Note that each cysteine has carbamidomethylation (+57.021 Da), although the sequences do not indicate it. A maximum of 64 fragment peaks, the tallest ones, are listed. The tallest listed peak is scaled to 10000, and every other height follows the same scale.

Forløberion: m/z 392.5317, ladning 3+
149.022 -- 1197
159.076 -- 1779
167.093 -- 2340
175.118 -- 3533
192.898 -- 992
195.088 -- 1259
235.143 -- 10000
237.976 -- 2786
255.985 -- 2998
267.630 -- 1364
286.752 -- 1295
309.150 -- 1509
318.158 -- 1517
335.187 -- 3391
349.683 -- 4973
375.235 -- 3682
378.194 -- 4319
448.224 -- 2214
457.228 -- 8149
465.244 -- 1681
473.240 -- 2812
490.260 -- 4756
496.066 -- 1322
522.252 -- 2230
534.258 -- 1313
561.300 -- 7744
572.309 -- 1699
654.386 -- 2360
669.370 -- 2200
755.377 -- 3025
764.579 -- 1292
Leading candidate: YVGTGHADLSR, 99%
Mods: none | Formula: C50H78N16O17 | Matched intensity: 66% | Bonds covered: 7 of 10 | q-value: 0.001 | Observed mass: 1174.573 Da
Peak identities:
159.076 → internal GT
167.093 → internal GH-28
175.118 → y1
195.088 → internal GH
235.143 → a2
349.683 → y6(2+)
375.235 → y3
378.194 → y7(2+)
448.224 → y9-18(2+)
457.228 → y9(2+)
473.240 → y4-17
490.260 → y4
561.300 → y5
755.377 → y7

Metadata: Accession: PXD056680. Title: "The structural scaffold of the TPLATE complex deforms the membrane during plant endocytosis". The biological material was derived from Arabidopsis thaliana. Purified TPLATE complex crosslinked with DSSO in solution, reduced, alkylated, Trypsin/LysC digested; nanoLC on 50 cm μPAC C18 column, Orbitrap Fusion Lumos data-dependent acquisition with stepped HCD. The protein sample was treated with trypsin for digestion.